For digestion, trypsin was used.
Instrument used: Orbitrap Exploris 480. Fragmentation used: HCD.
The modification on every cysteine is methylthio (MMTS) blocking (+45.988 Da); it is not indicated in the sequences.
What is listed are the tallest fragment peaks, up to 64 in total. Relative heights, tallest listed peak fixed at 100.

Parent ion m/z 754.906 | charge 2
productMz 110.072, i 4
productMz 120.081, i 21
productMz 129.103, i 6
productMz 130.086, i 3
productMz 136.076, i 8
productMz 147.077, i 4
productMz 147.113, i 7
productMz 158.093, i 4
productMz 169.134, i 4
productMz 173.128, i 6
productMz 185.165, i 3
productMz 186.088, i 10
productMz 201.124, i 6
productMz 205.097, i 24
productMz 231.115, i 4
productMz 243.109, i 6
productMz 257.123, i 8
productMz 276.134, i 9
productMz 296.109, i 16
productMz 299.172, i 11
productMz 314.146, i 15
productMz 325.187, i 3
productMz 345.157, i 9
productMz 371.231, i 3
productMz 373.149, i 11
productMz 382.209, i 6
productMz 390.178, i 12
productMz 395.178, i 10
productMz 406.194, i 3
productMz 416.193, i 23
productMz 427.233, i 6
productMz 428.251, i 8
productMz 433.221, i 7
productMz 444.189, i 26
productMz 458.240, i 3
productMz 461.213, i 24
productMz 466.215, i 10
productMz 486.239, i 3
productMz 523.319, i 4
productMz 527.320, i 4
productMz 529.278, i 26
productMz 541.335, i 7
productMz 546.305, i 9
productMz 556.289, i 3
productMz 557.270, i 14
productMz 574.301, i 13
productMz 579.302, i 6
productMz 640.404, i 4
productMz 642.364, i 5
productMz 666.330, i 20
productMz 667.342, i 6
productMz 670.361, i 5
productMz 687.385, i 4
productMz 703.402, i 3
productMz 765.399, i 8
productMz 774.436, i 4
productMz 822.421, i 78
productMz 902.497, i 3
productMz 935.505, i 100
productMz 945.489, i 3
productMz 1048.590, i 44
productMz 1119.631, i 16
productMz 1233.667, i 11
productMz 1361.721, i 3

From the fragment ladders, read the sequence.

The neutral mass of the precursor (m/z 754.906, 2+) is 1507.797 Da.

From a start of water plus a proton (19.018), the y ions read from the C-terminal end:
y1 147.113: +128.095 = K
y2 296.109: +148.996 = C(+45.99)
y3 395.178: +99.069 = V
y4 466.215: +71.037 = A
y5 579.302: +113.087 = L/I
y6 666.330: +87.028 = S
y7 765.399: +99.069 = V
y8 822.421: +57.022 = G
y9 935.505: +113.084 = L/I
y10 1048.590: +113.085 = L/I
y11 1119.631: +71.041 = A
y12 1233.667: +114.036 = N
y? 1361.721: +128.054 = possibly Q, or A + G
Subtract the last y ion from the whole peptide (MH+): 147.08 = F

b ladder (N-terminus first), start = proton (1.007):
b2 205.097: +204.090 = possibly F + G
b3 276.134: +71.037 = A
b4 390.178: +114.044 = N
b5 461.213: +71.035 = A
b6 574.301: +113.088 = L/I
b7 687.385: +113.084 = L/I

Joining the ladders at b 205.097 and y 1361.721: 57.01 = G

FGANAILGVSLAVCK matches; calculated mass 1507.789 Da. The masses do not tell L from I, so that choice is not read from the ladders.

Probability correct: 99%
Peaks accounted for: 147.113 = y1 | 296.109 = y2 | 395.178 = y3 | 466.215 = y4 | 579.302 = y5 | 666.330 = y6 | 765.399 = y7 | 822.421 = y8 | 935.505 = y9 | 1048.590 = y10 | 1119.631 = y11 | 1233.667 = y12 | 1361.721 = y14 | 205.097 = b2 | 276.134 = b3 | 390.178 = b4 | 461.213 = b5 | 574.301 = b6 | 687.385 = b7 | 129.103 = y1-H2O | 130.086 = y1-NH3 | 373.149 = b4-NH3 | 444.189 = b5-NH3 | 556.289 = b6-H2O | 557.270 = b6-NH3 | 670.361 = b7-NH3 | 433.221 = a5 | 546.305 = a6 | 158.093 = AN-CO internal | 173.128 = SL-CO internal | 186.088 = AN internal | 201.124 = SL internal | 243.109 = GAN internal | 257.123 = ANA internal | 299.172 = NAI internal | 314.146 = GANA internal | 371.231 = VSLA internal | 120.081 = imm. F